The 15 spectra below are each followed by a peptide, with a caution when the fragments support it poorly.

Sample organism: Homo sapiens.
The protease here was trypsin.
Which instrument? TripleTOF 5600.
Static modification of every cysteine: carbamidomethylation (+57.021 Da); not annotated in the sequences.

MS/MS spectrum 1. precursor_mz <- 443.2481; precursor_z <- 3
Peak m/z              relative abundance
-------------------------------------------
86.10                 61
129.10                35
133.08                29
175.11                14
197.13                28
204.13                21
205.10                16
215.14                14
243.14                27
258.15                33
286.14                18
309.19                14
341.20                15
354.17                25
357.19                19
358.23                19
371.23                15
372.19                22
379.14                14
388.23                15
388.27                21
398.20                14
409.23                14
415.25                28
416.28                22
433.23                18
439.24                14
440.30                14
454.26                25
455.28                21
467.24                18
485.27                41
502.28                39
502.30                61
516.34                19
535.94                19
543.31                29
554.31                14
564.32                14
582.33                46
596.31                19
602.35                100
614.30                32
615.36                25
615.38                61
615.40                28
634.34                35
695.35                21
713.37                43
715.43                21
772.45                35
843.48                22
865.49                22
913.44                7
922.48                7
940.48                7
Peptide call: ELELEVINLQK [0.99]
Mods: none | Formula: C59H102N14O20 | Matched intensity: 33% | From protein: Chromosome-associated kinesin KIF4A (KIF4A, O95239)
Peak assignments: 129.10 = y1-H2O+; 215.14 = a2+; 243.14 = y4-NH3++; 354.17 = b3-H2O+; 371.23 = y3-NH3+; 455.28 = int LEVI; 467.24 = b4-H2O+; 485.27 = y4-NH3+; 502.30 = y4+; 543.31 = y9++; 614.30 = b5+; 615.38 = y5+; 695.35 = b6-H2O+; 713.37 = b6+; 843.48 = y7+; 922.48 = b8-H2O+; 940.48 = b8+

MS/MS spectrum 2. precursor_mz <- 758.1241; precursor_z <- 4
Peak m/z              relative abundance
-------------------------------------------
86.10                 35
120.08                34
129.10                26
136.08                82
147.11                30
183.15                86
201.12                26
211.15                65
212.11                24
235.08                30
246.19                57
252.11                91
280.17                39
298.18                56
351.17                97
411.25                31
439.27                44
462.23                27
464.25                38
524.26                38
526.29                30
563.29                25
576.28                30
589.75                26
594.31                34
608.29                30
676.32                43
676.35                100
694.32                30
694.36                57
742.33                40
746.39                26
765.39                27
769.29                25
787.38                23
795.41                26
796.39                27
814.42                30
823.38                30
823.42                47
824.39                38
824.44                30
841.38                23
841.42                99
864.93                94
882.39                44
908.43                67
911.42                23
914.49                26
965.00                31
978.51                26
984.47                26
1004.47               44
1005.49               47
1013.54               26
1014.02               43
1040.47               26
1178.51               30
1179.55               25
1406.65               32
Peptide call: NHVLETFYPISPIIDLHECNIYDVK [0.90]
Mods: only the fixed ones | Formula: C139H209N33O41S | Matched intensity: 51% | From protein: Large ribosomal subunit protein mL37 (MRPL37, Q9BZE1)
Peak assignments: 120.08 = imm. F; 129.10 = y1-H2O+; 136.08 = imm. Y; 147.11 = y1+; 201.12 = int IS; 211.15 = int PI; 235.08 = b2-NH3+; 252.11 = b2+; 280.17 = int PIS-H2O; 298.18 = int PIS; 351.17 = b3+; 524.26 = y4+; 576.28 = b5-NH3+; 676.35 = b6-H2O+; 694.32 = y11-H2O++; 694.36 = b6+; 823.42 = b7-H2O+; 824.39 = b7-NH3+; 841.42 = b7+; 864.93 = y14++; 911.42 = y7+; 965.00 = y16++; 1004.47 = b8+; 1013.54 = y17++; 1040.47 = y8+

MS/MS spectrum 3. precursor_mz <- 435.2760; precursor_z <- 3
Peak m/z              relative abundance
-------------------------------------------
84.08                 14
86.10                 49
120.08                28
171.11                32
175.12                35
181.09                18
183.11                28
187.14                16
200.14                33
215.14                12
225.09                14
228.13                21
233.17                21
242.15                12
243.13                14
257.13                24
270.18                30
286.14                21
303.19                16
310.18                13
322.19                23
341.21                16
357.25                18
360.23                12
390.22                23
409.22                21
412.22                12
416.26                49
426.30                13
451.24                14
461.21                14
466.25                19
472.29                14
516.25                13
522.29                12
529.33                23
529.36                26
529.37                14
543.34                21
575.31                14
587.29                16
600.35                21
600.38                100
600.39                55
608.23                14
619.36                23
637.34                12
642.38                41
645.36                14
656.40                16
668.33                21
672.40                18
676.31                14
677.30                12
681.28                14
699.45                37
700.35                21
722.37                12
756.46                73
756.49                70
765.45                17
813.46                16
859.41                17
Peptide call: GLAVLKHVLTPR [0.90]
Mods: none | Formula: C60H106N18O14 | Matched intensity: 12% | From protein: 1-acyl-sn-glycerol-3-phosphate acyltransferase epsilon (AGPAT5, Q9NUQ2)
Peak assignments: 84.08 = imm. K-NH3; 86.10 = imm. L/I; 171.11 = b2+; 175.12 = y1+; 242.15 = b3+; 341.21 = b4+; 360.23 = b7++

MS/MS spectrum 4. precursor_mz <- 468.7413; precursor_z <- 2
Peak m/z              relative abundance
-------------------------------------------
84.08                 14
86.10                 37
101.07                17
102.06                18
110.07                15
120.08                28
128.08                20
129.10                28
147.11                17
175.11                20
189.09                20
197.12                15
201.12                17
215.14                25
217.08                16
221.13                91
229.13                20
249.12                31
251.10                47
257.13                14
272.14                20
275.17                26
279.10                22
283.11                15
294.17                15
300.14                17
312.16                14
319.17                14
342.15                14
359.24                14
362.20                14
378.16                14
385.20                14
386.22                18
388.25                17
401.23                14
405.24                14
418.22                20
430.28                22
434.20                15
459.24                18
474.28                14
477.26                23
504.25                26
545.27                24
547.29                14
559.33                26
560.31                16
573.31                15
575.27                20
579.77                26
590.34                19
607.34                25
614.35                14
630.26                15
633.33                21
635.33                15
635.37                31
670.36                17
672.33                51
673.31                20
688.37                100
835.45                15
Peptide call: TFEEALAR [0.99]
Mods: none | Formula: C41H65N11O14 | Matched intensity: 34% | From protein: Chromosome transmission fidelity protein 18 homolog (CHTF18, Q8WVB6)
Peak assignments: 86.10 = imm. L/I; 102.06 = imm. E; 120.08 = imm. F; 221.13 = a2+; 229.13 = y2-NH3+; 249.12 = b2+; 359.24 = y3+; 378.16 = b3+; 418.22 = y7++; 430.28 = y4+; 559.33 = y5+; 670.36 = y6-H2O+; 673.31 = b6-H2O+; 688.37 = y6+; 835.45 = y7+

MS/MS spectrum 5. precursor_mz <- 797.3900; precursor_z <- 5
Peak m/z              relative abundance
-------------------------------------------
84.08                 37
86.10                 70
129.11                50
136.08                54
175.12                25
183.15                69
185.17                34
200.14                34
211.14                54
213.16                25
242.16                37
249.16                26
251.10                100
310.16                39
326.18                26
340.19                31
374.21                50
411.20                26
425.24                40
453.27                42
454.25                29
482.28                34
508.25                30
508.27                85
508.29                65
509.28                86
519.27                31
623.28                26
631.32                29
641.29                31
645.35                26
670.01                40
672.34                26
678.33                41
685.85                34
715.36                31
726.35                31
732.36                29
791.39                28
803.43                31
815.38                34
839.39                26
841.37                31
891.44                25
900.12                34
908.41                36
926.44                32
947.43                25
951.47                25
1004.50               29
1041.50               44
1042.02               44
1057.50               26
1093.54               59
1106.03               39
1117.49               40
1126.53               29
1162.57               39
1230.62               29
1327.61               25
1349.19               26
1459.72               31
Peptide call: VLQNGGDKLETMPLYLEDDIRPDIKDDIYDPTYK [0.60]
Peak assignments: 136.08 = imm. Y; 185.17 = a2+; 213.16 = b2+; 374.21 = int PLY; 454.25 = b9-H2O++; 508.27 = y4+; 519.27 = b10-NH3++; 685.85 = y11++; 951.47 = b17++; 1041.50 = y17++; 1057.50 = b19-H2O++; 1106.03 = y18++; 1162.57 = y19++; 1349.19 = y22++

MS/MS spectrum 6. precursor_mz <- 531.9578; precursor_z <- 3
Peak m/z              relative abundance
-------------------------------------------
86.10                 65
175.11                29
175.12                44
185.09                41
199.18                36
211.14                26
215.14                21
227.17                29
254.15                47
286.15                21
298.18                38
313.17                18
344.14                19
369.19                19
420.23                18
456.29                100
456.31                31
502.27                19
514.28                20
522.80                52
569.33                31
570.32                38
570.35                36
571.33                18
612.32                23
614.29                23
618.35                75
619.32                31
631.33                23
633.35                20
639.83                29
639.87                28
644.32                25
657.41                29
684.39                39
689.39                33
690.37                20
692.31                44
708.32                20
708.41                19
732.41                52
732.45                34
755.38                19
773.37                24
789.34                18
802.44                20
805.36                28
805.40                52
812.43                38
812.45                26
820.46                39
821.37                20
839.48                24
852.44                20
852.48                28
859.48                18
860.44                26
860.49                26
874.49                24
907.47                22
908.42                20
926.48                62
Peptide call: TTLPGVVNGANNPAIR [0.90]
Mods: none | Formula: C68H116N22O22 | Matched intensity: 30% | From protein: Acid sphingomyelinase-like phosphodiesterase 3b (SMPDL3B, Q92485)
Peak assignments: 86.10 = imm. L/I; 175.11 = a2+; 175.12 = y1+; 185.09 = b2-H2O+; 254.15 = int PGV; 298.18 = b3-H2O+; 456.29 = y4+; 569.33 = b6+; 631.33 = y13-NH3++; 684.39 = y6+; 812.43 = y8+; 839.48 = b9+; 926.48 = y9+

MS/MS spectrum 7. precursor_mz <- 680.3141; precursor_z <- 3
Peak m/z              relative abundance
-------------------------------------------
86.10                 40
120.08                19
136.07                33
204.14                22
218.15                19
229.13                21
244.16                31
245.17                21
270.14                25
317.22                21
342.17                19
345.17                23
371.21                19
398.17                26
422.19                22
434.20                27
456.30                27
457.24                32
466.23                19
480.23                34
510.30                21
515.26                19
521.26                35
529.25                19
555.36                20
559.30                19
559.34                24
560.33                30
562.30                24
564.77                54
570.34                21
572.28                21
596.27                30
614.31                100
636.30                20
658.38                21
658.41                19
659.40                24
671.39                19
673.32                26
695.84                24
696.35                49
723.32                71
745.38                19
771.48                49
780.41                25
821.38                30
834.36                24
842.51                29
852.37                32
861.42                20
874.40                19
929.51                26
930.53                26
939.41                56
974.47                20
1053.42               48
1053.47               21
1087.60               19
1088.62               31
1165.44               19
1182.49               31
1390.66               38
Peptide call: ASQGLLSSIENSESDSSEAK [0.90]
Mods: none | Formula: C81H135N23O38 | Matched intensity: 23% | From protein: Telomere-associated protein RIF1 (RIF1, Q5UIP0)
Peak assignments: 86.10 = imm. L/I; 218.15 = y2+; 457.24 = b5+; 521.26 = y5+; 723.32 = y7+; 834.36 = y8-H2O+; 852.37 = y8+; 939.41 = y9+; 1053.42 = y10+; 1165.44 = y11-NH3+; 1182.49 = y11+

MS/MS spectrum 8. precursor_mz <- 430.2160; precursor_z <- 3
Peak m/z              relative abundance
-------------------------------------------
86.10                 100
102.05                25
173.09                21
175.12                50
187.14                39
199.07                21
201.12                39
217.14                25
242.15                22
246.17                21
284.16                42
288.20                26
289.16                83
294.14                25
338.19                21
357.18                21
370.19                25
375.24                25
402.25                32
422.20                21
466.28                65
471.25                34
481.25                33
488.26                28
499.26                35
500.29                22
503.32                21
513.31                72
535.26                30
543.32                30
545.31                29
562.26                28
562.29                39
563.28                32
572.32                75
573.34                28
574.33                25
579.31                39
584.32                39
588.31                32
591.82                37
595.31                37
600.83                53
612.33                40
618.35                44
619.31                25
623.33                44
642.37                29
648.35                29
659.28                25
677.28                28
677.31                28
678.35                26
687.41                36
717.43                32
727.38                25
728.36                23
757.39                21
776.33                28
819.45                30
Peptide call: SPVSQLDCLNR [0.99]
Mods: only the fixed ones | Formula: C52H89N17O19S | Matched intensity: 27%
Peak assignments: 86.10 = imm. L/I; 175.12 = y1+; 284.16 = b3+; 289.16 = y2+; 357.18 = int QLD; 402.25 = y3+; 481.25 = b5-H2O+; 499.26 = b5+; 562.29 = y4+; 595.31 = b6-NH3+; 612.33 = b6+; 659.28 = y5-H2O+; 677.31 = y5+

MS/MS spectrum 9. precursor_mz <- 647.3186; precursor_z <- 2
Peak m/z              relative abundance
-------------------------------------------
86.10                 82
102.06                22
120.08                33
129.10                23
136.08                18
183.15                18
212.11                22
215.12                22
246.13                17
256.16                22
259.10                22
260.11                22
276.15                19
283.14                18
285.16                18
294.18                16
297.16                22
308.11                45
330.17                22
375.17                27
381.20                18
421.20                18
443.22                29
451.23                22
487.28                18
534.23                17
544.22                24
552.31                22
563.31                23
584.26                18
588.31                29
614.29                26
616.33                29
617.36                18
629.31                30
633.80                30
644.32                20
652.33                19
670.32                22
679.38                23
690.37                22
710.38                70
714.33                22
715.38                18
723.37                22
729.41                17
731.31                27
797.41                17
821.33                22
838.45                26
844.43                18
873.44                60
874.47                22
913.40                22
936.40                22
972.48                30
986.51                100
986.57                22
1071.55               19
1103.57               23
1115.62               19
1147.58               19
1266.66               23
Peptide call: FCLYFLSSTR [0.90]
Mods: only the fixed ones | Formula: C60H88N14O16S | Matched intensity: 28% | From protein: Exportin-6 (XPO6, Q96QU8)
Peak assignments: 86.10 = imm. L/I; 136.08 = imm. Y; 308.11 = b2+; 421.20 = b3+; 563.31 = y5+; 584.26 = b4+; 710.38 = y6+; 731.31 = b5+; 873.44 = y7+; 986.51 = y8+

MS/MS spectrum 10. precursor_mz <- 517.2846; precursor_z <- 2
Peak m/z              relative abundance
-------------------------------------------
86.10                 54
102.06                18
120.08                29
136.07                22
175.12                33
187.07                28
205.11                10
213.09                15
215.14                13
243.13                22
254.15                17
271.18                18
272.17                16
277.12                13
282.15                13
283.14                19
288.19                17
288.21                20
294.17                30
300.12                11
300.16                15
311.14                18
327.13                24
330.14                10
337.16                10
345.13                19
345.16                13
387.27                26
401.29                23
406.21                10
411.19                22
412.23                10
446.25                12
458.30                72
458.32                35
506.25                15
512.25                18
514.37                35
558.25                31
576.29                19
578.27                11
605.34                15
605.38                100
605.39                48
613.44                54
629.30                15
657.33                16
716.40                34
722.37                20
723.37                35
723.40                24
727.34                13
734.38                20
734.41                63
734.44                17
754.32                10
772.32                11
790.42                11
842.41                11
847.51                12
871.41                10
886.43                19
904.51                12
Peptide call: EGLEFAVIR [0.99]
Mods: none | Formula: C47H76N12O14 | Matched intensity: 43% | From protein: Pseudouridylate synthase 1 homolog (PUS1, Q9Y606)
Peak assignments: 86.10 = imm. L/I; 102.06 = a1+; 120.08 = imm. F; 175.12 = y1+; 187.07 = b2+; 243.13 = int LE; 271.18 = y2-NH3+; 282.15 = b3-H2O+; 300.16 = b3+; 387.27 = y3+; 411.19 = b4-H2O+; 458.30 = y4+; 558.25 = b5-H2O+; 605.38 = y5+; 629.30 = b6-H2O+; 716.40 = y6-H2O+; 734.41 = y6+; 847.51 = y7+; 904.51 = y8+

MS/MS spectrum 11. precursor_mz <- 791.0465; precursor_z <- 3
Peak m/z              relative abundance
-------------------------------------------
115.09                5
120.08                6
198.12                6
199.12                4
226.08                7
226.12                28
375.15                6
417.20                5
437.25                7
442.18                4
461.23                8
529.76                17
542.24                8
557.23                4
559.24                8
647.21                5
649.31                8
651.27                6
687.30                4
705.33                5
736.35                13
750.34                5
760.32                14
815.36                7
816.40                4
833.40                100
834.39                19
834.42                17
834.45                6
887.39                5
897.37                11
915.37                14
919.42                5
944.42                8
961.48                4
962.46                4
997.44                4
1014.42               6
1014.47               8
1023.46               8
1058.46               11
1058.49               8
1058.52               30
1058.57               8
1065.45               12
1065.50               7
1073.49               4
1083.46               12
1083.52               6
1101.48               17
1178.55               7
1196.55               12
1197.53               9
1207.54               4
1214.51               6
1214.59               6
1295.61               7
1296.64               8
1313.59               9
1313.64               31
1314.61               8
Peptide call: ENFCNIHVSLVPQPSSTGEQK [0.90]
Mods: only the fixed ones | Formula: C101H159N29O35S | Matched intensity: 59% | From protein: CTP synthase 1 (CTPS1, P17812)
Peak assignments: 120.08 = imm. F; 198.12 = int PQ-CO; 226.08 = b2-H2O+; 226.12 = int PQ; 375.15 = int STGE; 417.20 = y8++; 437.25 = int IHVS; 529.76 = y10++; 542.24 = b9-H2O++; 649.31 = y6+; 736.35 = y7+; 760.32 = b6-H2O+; 833.40 = y8+; 897.37 = b7-H2O+; 915.37 = b7+; 944.42 = y9-NH3+; 1058.52 = y10+; 1083.46 = b9-H2O+; 1101.48 = b9+; 1196.55 = b10-H2O+; 1197.53 = b10-NH3+; 1295.61 = b11-H2O+; 1313.64 = b11+

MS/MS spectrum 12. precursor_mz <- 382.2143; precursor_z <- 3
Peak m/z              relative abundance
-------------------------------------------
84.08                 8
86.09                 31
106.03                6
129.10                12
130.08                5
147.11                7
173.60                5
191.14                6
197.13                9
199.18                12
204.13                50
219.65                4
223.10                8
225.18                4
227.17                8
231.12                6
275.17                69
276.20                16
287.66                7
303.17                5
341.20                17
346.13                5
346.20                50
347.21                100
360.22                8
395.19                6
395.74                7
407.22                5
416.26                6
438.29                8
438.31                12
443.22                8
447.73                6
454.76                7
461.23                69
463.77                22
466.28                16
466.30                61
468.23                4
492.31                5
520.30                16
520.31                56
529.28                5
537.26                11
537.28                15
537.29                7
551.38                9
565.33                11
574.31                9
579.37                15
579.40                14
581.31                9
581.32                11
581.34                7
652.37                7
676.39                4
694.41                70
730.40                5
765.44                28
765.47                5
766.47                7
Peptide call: REVSVLEGQK [0.60]
Peak assignments: 86.09 = imm. L/I; 130.08 = y1-NH3+; 147.11 = y1+; 231.12 = y4++; 275.17 = y2+; 287.66 = y5++; 407.22 = b7++; 443.22 = y4-H2O+; 461.23 = y4+; 574.31 = y5+

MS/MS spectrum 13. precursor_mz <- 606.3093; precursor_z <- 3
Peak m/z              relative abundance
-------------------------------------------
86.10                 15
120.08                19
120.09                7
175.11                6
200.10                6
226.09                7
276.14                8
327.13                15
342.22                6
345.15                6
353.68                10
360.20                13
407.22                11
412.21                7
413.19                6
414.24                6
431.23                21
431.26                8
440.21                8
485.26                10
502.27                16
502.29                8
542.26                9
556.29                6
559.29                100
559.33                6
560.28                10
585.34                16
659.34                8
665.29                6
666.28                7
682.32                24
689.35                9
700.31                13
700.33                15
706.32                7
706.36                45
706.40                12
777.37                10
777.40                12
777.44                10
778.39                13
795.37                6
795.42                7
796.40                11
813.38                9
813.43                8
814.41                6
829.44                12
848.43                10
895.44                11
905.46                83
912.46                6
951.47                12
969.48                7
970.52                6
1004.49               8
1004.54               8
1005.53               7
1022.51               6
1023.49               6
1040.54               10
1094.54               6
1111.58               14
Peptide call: ENTLNQLVGAAFGAAGQR [0.99]
Mods: none | Formula: C77H125N25O26 | Matched intensity: 63% | From protein: Methylmalonate-semialdehyde/malonate-semialdehyde dehydrogenase [acylating], mitochondrial (ALDH6A1, Q02252)
Peak assignments: 86.10 = imm. L/I; 120.08 = imm. F; 226.09 = b2-H2O+; 276.14 = int AFG; 327.13 = b3-H2O+; 353.68 = y7++; 360.20 = y3+; 431.23 = y4+; 440.21 = b4-H2O+; 502.27 = y5+; 542.26 = y6-NH3+; 559.29 = y6+; 682.32 = b6-H2O+; 700.33 = b6+; 706.36 = y7+; 777.40 = y8+; 848.43 = y9+; 895.44 = b8-NH3+; 905.46 = y10+; 912.46 = b8+; 951.47 = b9-H2O+; 969.48 = b9+; 1004.54 = y11+; 1022.51 = b10-H2O+; 1023.49 = b10-NH3+; 1040.54 = b10+; 1094.54 = b11-NH3+; 1111.58 = b11+

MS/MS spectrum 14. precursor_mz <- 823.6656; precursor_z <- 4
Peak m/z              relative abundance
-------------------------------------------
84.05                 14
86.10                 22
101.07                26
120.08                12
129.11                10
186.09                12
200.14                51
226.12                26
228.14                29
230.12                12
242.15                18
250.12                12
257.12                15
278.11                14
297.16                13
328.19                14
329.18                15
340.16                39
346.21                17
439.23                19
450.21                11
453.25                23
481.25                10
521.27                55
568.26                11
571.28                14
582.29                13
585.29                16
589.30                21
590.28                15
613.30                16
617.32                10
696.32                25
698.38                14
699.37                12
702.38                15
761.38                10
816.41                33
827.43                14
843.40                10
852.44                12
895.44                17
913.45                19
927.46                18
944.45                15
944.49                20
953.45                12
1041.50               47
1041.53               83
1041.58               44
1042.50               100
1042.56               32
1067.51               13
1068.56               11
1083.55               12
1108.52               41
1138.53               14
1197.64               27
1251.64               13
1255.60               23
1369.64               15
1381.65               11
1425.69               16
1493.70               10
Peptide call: NLTQQLQTTCHTLLSNIQGVPQNIQDQAK [0.90]
Mods: only the fixed ones | Formula: C138H231N43O48S | Matched intensity: 40% | From protein: Perilipin-2 (PLIN2, Q99541)
Peak assignments: 84.05 = imm. Q-NH3; 101.07 = imm. Q; 200.14 = a2+; 228.14 = b2+; 329.18 = b3+; 340.16 = int PQN; 346.21 = y3+; 439.23 = b4-H2O+; 521.27 = y9++; 568.26 = b5-NH3+; 571.28 = y5-H2O+; 585.29 = b5+; 589.30 = y5+; 698.38 = b6+; 702.38 = y6+; 761.38 = b13-H2O++; 816.41 = y7+; 927.46 = b16++; 944.49 = y8+; 1041.53 = y9+; 1197.64 = y11+

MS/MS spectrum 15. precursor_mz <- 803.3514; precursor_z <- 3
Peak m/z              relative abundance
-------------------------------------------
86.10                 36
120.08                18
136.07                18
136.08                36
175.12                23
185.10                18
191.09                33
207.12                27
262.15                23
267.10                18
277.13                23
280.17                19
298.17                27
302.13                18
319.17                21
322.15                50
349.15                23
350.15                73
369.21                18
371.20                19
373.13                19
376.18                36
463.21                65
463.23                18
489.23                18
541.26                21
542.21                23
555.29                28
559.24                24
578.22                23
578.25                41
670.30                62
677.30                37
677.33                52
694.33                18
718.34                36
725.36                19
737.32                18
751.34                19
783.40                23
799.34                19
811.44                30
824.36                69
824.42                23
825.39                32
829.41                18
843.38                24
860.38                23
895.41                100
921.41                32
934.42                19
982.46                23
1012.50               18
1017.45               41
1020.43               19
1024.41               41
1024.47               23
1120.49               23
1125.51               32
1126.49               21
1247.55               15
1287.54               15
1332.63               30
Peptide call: YWPSLAGEDTYTEAFVDSGGDK [0.90]
Mods: none | Formula: C108H150N24O39 | Matched intensity: 31% | From protein: Nuclear pore complex protein Nup133 (NUP133, Q8WUM0)
Peak assignments: 120.08 = imm. F; 302.13 = y3-NH3+; 322.15 = a2+; 350.15 = b2+; 369.21 = int PSLA; 376.18 = y4+; 463.21 = y5+; 578.25 = y6+; 677.30 = y7+; 718.34 = b6+; 895.41 = y9+; 1024.47 = y10+; 1120.49 = b10+; 1125.51 = y11+